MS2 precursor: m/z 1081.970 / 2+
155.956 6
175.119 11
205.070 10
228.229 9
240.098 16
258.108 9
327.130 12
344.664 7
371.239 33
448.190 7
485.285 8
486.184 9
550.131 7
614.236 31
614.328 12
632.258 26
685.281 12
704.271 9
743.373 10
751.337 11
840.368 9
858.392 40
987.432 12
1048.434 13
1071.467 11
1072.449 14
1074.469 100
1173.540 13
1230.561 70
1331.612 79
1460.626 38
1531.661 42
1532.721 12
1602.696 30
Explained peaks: 175.119 [y1 +R], 371.239 [y3 +PV], 485.285 [y4 +N], 614.328 [y5 +E], 743.373 [y6 +E], 858.392 [y7 +N[+0.9840]], 987.432 [y8 +E], 1074.469 [y9 +S], 1173.540 [y10 +V], 1230.561 [y11 +G], 1331.612 [y12 +T], 1460.626 [y13 +E], 1531.661 [y14 +A], 1602.696 [y15 +A], 258.108 [b2 +EQ], 632.258 [b6], 840.368 [y7-H2O], 240.098 [b2-H2O], 327.130 [b3-H2O], 614.236 [b6-H2O], 685.281 [b7-H2O], 1071.467 [b11-H2O], 1072.449 [b11-NH3]
Rank 1: EQSSEAAETGVSEN[+0.9840]EENPVR (99%)
Formula: C85H135N25O41; Calculated monoisotopic mass: 2161.9247 Da; Explained intensity: 86%; Species: Homo sapiens; Neutral mass: 2161.925 Da

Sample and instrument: The specimen is from Homo sapiens. Proteolysis: trypsin. How were the ions fragmented? By HCD.